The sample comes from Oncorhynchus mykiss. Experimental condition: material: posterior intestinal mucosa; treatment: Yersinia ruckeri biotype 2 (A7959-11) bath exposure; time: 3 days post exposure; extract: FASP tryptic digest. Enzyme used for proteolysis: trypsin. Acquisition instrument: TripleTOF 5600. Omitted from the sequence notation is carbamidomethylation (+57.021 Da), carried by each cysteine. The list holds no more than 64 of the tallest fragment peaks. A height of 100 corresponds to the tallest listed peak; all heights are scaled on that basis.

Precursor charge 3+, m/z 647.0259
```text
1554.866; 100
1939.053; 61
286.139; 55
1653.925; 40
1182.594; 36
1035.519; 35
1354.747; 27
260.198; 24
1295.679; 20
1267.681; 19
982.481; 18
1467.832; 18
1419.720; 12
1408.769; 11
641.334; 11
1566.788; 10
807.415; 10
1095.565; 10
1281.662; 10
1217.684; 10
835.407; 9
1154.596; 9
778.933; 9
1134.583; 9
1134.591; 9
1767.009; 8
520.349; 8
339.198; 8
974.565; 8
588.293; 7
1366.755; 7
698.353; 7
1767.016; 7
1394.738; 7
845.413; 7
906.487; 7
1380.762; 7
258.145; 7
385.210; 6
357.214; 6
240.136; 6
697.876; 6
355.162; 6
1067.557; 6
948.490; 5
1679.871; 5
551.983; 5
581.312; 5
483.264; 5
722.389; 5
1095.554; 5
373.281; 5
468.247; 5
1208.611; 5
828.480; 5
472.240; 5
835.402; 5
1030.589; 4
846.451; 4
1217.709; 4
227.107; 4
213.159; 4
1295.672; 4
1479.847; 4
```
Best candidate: GDLVSIHSRPEVEFILK (99%)
Modifications: none
Monoisotopic mass: 1938.0575 Da
Precursor error: -0.8 ppm
Intensity explained: 54%
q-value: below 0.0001
Precursor neutral mass: 1938.056 Da
Order not fixed by the main ion series: G1-D2, S8-R9, P10-E13, L16-K17
Ions assigned: y13 1554.866, p 1939.053, b3 286.139, y14 1653.925, y11 1354.747, y2 260.198, y12 1467.832, b13 1419.720, b14 1566.788, y10 1217.684, y4 520.349, y8 974.565, y15 1767.016, a3 258.145, b4 385.210, a4 357.214, b9-NH3 948.490, b15 1679.871, y14+++ 551.983, b9++ 483.264, b7 722.389, y3 373.281, b5 472.240, int. LV 213.159